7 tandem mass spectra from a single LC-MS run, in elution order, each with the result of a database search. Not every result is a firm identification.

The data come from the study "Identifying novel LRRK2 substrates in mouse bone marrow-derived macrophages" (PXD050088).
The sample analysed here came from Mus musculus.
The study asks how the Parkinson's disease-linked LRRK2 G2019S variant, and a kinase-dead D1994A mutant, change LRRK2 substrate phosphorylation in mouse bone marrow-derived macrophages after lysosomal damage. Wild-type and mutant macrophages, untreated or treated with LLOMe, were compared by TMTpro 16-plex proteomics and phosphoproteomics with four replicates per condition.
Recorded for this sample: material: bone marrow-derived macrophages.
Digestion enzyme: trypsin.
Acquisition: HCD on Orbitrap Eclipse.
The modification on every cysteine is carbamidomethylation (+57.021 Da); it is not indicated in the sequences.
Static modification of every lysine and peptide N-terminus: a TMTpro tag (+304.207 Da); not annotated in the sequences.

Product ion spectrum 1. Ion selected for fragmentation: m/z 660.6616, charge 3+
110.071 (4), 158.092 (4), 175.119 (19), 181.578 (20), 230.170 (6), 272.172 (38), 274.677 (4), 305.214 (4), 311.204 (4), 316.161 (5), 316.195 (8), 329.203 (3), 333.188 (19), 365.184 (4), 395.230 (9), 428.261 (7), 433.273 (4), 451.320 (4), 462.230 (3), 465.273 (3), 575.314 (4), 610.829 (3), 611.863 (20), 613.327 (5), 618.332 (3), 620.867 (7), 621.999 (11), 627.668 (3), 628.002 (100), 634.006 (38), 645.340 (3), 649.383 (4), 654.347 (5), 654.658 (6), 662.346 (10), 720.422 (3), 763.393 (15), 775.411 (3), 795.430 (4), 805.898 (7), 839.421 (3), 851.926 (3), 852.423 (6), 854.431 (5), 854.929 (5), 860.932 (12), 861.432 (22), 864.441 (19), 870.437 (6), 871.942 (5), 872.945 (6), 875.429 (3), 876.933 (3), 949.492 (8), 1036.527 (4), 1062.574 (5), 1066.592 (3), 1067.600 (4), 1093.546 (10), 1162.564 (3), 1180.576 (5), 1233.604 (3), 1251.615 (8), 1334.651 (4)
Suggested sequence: SRT(ph)ASGSSVTSLEGTR
Conf.: more likely than not
Other candidates: S(ph)RTASGSSVTSLEGTR [less likely]; SRTAS(ph)GSSVTSLEGTR [less likely]
Neutral mass: 1978.963 Da
Identified fragments (best match): 158.092 y1-NH3, 175.119 y1, 274.677 b2^2+, 305.214 intact tag, 316.161 y3-NH3, 316.195 b3-H3PO4^2+, 333.188 y3, 365.184 b3^2+, 395.230 b5-H3PO4^2+, 462.230 y4, 575.314 y5, 610.829 b10-H3PO4^2+, 628.002 parent-H3PO4^3+, 654.347 b11-H3PO4^2+, 654.658 parent-H2O^3+, 662.346 y6, 763.393 y7, 775.411 b13-H3PO4^2+, 949.492 y9, 1036.527 y10, 1093.546 y11, 1162.564 y12-H2O, 1180.576 y12, 1233.604 y13-H2O, 1251.615 y13, 1334.651 y14-H3PO4

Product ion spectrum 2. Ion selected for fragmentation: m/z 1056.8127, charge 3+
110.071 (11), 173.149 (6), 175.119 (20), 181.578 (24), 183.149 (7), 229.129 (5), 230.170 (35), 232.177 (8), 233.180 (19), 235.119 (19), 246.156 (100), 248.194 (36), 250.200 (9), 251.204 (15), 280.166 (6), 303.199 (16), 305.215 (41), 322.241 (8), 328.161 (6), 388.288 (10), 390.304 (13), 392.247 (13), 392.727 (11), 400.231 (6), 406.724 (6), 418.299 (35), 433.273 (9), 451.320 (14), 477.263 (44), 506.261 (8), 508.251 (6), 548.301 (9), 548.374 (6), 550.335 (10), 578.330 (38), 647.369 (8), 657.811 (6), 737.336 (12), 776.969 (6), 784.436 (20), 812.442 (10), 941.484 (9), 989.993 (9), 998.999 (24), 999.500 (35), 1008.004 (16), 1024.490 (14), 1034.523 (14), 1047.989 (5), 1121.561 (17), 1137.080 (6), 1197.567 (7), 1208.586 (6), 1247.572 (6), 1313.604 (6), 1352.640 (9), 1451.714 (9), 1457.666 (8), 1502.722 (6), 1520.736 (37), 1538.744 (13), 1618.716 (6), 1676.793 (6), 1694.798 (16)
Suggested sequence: LCPHEQEDADCSSES(ph)VKFDAR
Conf.: less likely
Other candidates: LCPHEQEDADCSS(ph)ESVKFDAR [less likely]; LCPHEQEDADCS(ph)SESVKFDAR [less likely]
Neutral mass: 3167.416 Da
Identified fragments (best match): 110.071 imm(H), 175.119 y1, 229.129 y2-NH3, 246.156 y2, 305.215 intact tag, 390.304 a1, 406.724 b4^2+, 418.299 b1, 508.251 y4, 550.335 a2, 578.330 b2, 812.442 b4, 941.484 b5, 1313.604 b8

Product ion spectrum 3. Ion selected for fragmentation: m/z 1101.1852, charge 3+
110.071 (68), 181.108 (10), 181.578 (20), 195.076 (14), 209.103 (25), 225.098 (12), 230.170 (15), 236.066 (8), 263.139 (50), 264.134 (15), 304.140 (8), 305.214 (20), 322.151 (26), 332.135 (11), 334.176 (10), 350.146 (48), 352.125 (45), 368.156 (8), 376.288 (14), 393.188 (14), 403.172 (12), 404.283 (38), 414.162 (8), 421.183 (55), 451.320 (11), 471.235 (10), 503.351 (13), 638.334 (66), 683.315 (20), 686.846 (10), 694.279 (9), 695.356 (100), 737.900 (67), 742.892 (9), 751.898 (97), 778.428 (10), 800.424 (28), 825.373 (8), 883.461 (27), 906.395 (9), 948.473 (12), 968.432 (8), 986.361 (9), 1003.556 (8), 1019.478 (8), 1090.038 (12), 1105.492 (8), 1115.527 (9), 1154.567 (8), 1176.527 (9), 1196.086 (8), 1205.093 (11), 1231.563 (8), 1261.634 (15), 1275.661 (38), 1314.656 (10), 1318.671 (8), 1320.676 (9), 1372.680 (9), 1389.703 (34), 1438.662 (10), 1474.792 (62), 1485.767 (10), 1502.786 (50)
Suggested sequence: VVGGRENGSDNLPPS(ph)PGSGDQTLPDHAPF
Conf.: highly likely
Chemical formula: C132[13C]7H215N38[15N]2O51P | Mass error: -1.1 ppm | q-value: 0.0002 | Neutral mass: 3300.534 Da | Order not fixed by the main ion series: G3-D10, P14-S15, P16-L23, P24-D25, P28-F29
Identified fragments: 110.071 imm(H), 181.108 internal-HA-CO, 209.103 internal-HA, 263.139 y2, 305.214 intact tag, 334.176 y3, 350.146 internal-PDH, 376.288 a1, 404.283 b1, 414.162 internal-PGSGD, 421.183 internal-PDHA, 471.235 y4, 503.351 b2, 638.334 b10^2+, 683.315 y6, 686.846 b11-NH3^2+, 695.356 b11^2+, 742.892 b12-H2O^2+, 751.898 b12^2+, 800.424 b13^2+, 883.461 b15-H3PO4^2+, 1090.038 b20-H3PO4^2+, 1275.661 b10, 1372.680 b11-NH3, 1389.703 b11, 1438.662 y14, 1474.792 a12, 1485.767 b12-NH3, 1502.786 b12

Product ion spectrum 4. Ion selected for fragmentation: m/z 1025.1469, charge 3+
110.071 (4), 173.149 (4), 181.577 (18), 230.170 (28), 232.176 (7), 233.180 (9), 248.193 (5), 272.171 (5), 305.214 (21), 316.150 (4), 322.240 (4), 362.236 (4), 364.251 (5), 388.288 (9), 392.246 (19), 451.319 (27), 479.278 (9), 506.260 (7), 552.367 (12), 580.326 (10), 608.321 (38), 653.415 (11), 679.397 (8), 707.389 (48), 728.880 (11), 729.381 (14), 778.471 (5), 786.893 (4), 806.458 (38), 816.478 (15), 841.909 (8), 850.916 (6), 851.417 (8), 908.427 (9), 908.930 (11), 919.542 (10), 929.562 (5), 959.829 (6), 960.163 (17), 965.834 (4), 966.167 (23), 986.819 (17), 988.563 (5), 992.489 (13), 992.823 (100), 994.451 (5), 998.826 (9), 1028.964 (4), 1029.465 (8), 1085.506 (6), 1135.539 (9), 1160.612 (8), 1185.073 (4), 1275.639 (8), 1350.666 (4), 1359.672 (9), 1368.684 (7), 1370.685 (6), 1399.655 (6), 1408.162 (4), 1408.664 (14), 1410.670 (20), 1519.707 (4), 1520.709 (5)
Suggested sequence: SSEVVLS(ph)GDDEDY(ph)QRIYTTK
Conf.: almost certain
Chemical formula: C114[13C]14H205N27[15N]4O51P2 | Mass error: -1.2 ppm | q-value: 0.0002 | Neutral mass: 3072.419 Da | Order not fixed by the main ion series: G8-D9, E11-D12, Y13-R15
Identified fragments: 305.214 intact tag, 316.150 internal-SEV, 364.251 a1, 392.246 b1, 451.319 y1, 479.278 b2, 552.367 y2, 580.326 a3, 608.321 b3, 653.415 y3, 679.397 a4, 707.389 b4, 728.880 y8^2+, 729.381 y8^2+ 13C, 806.458 b5, 816.478 y4, 841.909 y10-H2O^2+, 850.916 y10^2+, 851.417 y10^2+ 13C, 908.427 y11^2+, 908.930 y11^2+ 13C, 919.542 b6, 929.562 y5, 988.563 b7-H3PO4, 992.489 parent-H3PO4^3+, 994.451 y13^2+, 1028.964 y14-H3PO4^2+, 1029.465 y14-H3PO4^2+ 13C, 1085.506 y15-H3PO4^2+, 1160.612 b9-H3PO4, 1275.639 b10-H3PO4, 1519.707 b12-H3PO4, 1520.709 b12-H3PO4 13C

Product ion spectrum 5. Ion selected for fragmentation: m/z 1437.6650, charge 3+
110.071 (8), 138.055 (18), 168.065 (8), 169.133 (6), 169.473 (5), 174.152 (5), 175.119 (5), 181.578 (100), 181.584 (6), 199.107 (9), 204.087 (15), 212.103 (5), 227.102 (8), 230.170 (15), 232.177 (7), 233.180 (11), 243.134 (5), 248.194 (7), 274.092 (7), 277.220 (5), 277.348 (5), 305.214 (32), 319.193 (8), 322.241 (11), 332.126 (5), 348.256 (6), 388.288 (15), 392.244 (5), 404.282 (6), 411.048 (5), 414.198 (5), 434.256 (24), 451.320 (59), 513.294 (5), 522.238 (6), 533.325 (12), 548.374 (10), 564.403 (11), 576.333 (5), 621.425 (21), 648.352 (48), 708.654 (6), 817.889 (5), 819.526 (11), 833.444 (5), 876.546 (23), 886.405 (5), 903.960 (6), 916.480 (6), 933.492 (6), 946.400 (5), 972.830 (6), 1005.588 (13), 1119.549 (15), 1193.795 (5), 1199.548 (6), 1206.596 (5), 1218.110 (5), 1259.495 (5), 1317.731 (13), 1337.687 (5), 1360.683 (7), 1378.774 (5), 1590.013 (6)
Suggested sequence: EVDPSTGELQS(ph)LQM(ox)PES(ph)EGPSSLDPSQEGPTGLK
Conf.: less likely
Other candidates: EVDPSTGELQS(ph)LQM(ox)PESEGPSS(ph)LDPSQEGPTGLK [less likely]; EVDPSTGELQS(ph)LQM(ox)PESEGPS(ph)SLDPSQEGPTGLK [less likely]; EVDPSTGELQSLQM(ox)PESEGPS(ph)S(ph)LDPSQEGPTGLK [less likely]
Neutral mass: 4309.973 Da
Identified fragments (best match): 305.214 intact tag, 434.256 b1, 451.320 y1, 533.325 b2, 564.403 y2, 621.425 y3, 648.352 b3, 819.526 y5, 876.546 y6, 933.492 b6, 1005.588 y7, 1119.549 b8, 1317.731 y10, 1360.683 b10

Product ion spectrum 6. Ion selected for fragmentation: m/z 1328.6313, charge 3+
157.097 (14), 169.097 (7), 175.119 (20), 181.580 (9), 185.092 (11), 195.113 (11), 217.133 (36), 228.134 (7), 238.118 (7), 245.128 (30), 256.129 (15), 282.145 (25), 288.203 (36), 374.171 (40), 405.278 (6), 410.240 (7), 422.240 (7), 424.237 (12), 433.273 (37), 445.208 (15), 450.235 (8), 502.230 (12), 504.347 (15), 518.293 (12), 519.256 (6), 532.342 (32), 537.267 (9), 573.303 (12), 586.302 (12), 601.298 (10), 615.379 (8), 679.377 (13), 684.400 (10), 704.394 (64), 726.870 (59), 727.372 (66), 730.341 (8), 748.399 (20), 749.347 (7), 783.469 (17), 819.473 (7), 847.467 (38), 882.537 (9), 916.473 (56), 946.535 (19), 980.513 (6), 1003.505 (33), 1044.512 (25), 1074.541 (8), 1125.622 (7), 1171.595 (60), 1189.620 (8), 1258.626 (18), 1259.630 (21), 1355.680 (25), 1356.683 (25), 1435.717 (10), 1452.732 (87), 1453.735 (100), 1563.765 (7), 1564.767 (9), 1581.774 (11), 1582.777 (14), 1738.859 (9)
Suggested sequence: QVM(ox)S(ph)VVQDEESGLPFEAGVEPPSPASPDSVTELR
Conf.: almost certain
Chemical formula: C162[13C]7H269N40[15N]2O64PS | Mass error: +0.0 ppm | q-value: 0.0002 | Neutral mass: 3982.872 Da | Order not fixed by the main ion series: S4-V6, Q7-V19, P27-D28, S29-V30, T31-E32
Identified fragments: 157.097 internal-GV, 169.097 internal-PA, 175.119 y1, 185.092 internal-PS, 195.113 internal-PP, 217.133 internal-PF-CO, 228.134 internal-VQ, 238.118 internal-SPA-H2O, 245.128 internal-PF, 256.129 internal-SPA, 282.145 internal-PPS, 288.203 y2, 374.171 internal-PFE, 405.278 a1, 433.273 b1, 445.208 internal-PFEA, 450.235 internal-PPSPA, 502.230 internal-PFEAG, 504.347 a2, 518.293 y4, 532.342 b2, 537.267 internal-PPSPAS, 586.302 y11^2+, 601.298 internal-PFEAGV, 615.379 b3-CH4SO, 679.377 b3, 704.394 y6, 726.870 y14^2+, 727.372 y14^2+ 13C, 748.399 b4-H3PO4, 847.467 b5-H3PO4, 916.473 y8, 946.535 b6-H3PO4, 980.513 b6-CH4SO, 1003.505 y9, 1044.512 b6, 1074.541 y10, 1171.595 y11, 1189.620 b8-H3PO4, 1258.626 y12, 1259.630 y12 13C, 1355.680 y13, 1356.683 y13 13C, 1435.717 y14-NH3, 1452.732 y14, 1453.735 y14 13C, 1563.765 y15-H2O, 1564.767 y15-H2O 13C, 1581.774 y15, 1582.777 y15 13C

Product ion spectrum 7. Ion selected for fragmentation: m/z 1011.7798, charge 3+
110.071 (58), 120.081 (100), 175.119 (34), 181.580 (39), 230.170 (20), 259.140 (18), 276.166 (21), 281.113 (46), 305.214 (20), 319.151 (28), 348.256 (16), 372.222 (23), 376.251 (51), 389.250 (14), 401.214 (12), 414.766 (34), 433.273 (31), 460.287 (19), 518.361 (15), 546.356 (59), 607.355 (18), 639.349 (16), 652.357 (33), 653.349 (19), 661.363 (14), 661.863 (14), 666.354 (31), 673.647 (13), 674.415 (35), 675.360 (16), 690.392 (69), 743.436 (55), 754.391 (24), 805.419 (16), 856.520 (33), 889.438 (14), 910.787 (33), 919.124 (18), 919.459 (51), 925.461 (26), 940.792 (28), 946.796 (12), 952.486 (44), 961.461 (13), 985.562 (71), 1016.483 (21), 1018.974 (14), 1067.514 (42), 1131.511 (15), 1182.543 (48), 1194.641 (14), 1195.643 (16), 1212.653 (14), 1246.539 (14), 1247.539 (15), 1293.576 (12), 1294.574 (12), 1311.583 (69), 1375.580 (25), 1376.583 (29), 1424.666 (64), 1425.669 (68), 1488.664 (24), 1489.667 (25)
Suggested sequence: AGLQS(ph)LETS(ph)GHLEDDFDM(ox)FALTR
Conf.: more likely than not
Other candidates: AGLQS(ph)LET(ph)SGHLEDDFDM(ox)FALTR [less likely]
Neutral mass: 3032.318 Da
Identified fragments (best match): 110.071 imm(H), 120.081 imm(F), 175.119 y1, 259.140 y2-NH3, 276.166 y2, 305.214 intact tag, 348.256 a1, 372.222 y3-NH3, 376.251 b1, 389.250 y3, 433.273 b2, 460.287 y4, 518.361 a3, 546.356 b3, 607.355 y5, 674.415 b4, 690.392 y6-CH4SO, 743.436 b5-H3PO4, 754.391 y6, 805.419 y7-CH4SO, 856.520 b6-H3PO4, 952.486 y8-CH4SO, 985.562 b7-H3PO4, 1016.483 y8, 1067.514 y9-CH4SO, 1131.511 y9, 1182.543 y10-CH4SO, 1246.539 y10, 1247.539 y10 13C, 1311.583 y11-CH4SO, 1375.580 y11, 1376.583 y11 13C, 1424.666 y12-CH4SO, 1425.669 y12-CH4SO 13C, 1488.664 y12, 1489.667 y12 13C